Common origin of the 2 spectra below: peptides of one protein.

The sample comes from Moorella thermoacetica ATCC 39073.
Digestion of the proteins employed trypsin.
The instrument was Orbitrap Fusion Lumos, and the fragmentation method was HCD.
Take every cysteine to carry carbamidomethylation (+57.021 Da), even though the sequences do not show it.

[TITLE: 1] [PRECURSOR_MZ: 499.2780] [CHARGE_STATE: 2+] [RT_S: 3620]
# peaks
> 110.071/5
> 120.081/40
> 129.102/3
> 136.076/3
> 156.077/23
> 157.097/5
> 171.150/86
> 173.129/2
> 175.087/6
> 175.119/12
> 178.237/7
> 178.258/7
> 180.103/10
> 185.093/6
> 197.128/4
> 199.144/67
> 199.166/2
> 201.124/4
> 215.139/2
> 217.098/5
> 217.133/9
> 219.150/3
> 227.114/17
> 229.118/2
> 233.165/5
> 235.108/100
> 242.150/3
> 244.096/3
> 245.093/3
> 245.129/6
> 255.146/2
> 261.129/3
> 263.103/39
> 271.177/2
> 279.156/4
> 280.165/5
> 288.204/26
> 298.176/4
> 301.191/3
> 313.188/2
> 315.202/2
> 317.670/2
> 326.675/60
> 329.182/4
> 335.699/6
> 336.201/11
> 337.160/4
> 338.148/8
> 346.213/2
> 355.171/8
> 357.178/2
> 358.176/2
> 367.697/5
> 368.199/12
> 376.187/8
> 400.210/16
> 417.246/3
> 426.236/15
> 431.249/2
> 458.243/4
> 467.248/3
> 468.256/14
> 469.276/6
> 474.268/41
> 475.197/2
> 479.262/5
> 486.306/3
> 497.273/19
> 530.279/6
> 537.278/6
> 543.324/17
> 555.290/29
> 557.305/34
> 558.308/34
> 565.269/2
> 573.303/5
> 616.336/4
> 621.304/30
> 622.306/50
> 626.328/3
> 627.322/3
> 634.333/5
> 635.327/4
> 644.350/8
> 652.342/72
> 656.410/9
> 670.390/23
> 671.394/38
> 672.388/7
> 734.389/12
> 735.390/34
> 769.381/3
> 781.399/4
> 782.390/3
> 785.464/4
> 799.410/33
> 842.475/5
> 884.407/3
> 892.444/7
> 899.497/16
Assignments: 156.077 [y1], 227.114 [y2], 355.171 [y3], 468.256 [y4], 555.290 [y5], 652.342 [y6], 326.675 [y6(2+)], 799.410 [y7], 400.210 [y7(2+)], 199.144 [b2], 346.213 [b3], 842.475 [b8], 337.160 [y3-H2O], 338.148 [y3-NH3], 537.278 [y5-H2O], 634.333 [y6-H2O], 317.670 [y6-H2O(2+)], 781.399 [y7-H2O], 782.390 [y7-NH3], 171.150 [a2], 280.165 [PSL-H2O internal], 298.176 [PSL internal], 313.188 [LQA internal], 329.182 [SLQ internal], 426.236 [PSLQ internal], 497.273 [PSLQA internal], 110.071 [imm. H], 120.081 [imm. F]
Sequence: VVFPSLQAH (prob. 99%)

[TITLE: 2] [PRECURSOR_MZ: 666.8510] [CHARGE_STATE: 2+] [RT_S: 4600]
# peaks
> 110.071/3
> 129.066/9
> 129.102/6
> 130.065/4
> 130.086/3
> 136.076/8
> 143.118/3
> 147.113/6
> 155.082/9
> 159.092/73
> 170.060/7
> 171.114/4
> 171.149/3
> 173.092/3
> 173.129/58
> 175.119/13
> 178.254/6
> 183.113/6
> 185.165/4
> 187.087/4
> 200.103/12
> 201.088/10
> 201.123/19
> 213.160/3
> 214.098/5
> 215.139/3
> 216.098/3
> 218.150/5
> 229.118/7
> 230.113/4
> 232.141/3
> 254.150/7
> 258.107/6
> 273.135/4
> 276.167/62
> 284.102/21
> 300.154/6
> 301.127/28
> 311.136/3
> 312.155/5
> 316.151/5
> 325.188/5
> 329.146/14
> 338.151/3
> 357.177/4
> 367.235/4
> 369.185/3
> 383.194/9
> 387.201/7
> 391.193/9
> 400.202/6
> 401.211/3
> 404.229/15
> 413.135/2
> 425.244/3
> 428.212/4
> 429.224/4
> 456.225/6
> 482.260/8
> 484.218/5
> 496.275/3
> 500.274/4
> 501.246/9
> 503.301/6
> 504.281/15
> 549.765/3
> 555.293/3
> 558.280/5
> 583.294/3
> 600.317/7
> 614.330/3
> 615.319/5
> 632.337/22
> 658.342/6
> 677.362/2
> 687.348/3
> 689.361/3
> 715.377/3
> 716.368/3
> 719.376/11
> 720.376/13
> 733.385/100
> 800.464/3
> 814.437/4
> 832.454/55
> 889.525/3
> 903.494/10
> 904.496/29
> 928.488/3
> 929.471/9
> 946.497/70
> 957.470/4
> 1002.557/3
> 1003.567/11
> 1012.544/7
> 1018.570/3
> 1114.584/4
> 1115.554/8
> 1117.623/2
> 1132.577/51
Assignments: 175.119 [y1], 276.167 [y2], 391.193 [y3], 504.281 [y4], 632.337 [y5], 733.385 [y6], 832.454 [y7], 946.497 [y8], 1132.577 [y9], 201.123 [b2], 387.201 [b3], 501.246 [b4], 600.317 [b5], 614.330 [y5-H2O], 715.377 [y6-H2O], 814.437 [y7-H2O], 928.488 [y8-H2O], 929.471 [y8-NH3], 1115.554 [y9-NH3], 558.280 [y9-NH3(2+)], 183.113 [b2-H2O], 484.218 [b4-NH3], 583.294 [b5-NH3], 173.129 [a2], 658.342 [precursor-NH3(2+)], 229.118 [LD internal], 230.113 [TQ internal], 357.177 [QLD internal], 400.202 [WNV internal], 159.092 [imm. W]
Sequence: SIWNVTQLDTR (prob. 99%)

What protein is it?
DUF4380 domain-containing protein (Moth_2023, Q2RGX0).

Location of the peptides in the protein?
SIWNVTQLDTR (165-175), VVFPSLQAH (405-413).

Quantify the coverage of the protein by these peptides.
They cover 5% of the protein, 20 of its 430 residues.